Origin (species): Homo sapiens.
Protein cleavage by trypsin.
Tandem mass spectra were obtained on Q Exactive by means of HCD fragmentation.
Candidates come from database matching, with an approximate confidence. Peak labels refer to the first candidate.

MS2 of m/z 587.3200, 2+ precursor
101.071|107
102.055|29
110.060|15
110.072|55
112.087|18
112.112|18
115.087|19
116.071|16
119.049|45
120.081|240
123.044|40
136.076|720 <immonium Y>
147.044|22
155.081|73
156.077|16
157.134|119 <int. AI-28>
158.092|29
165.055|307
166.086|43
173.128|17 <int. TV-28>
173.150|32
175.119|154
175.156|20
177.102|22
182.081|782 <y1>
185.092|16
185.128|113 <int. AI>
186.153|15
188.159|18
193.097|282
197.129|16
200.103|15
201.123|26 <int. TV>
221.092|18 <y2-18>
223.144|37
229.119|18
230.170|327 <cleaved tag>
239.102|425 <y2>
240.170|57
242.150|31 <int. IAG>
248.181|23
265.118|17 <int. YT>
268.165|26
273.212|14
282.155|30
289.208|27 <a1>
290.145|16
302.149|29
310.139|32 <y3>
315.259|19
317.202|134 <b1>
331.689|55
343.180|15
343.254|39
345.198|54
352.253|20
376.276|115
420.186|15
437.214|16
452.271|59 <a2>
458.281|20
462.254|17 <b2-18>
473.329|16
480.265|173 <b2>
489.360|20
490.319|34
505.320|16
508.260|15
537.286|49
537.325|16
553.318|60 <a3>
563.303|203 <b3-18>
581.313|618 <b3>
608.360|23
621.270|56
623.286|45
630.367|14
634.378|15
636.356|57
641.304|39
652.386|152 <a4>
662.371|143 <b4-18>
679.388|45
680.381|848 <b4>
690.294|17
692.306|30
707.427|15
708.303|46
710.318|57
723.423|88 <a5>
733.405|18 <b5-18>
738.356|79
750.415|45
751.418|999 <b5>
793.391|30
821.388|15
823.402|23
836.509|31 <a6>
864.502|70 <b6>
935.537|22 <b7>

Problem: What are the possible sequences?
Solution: [TMT6plex]-SYTVAIAGY (99%)

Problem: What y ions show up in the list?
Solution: y1, y2 and y3.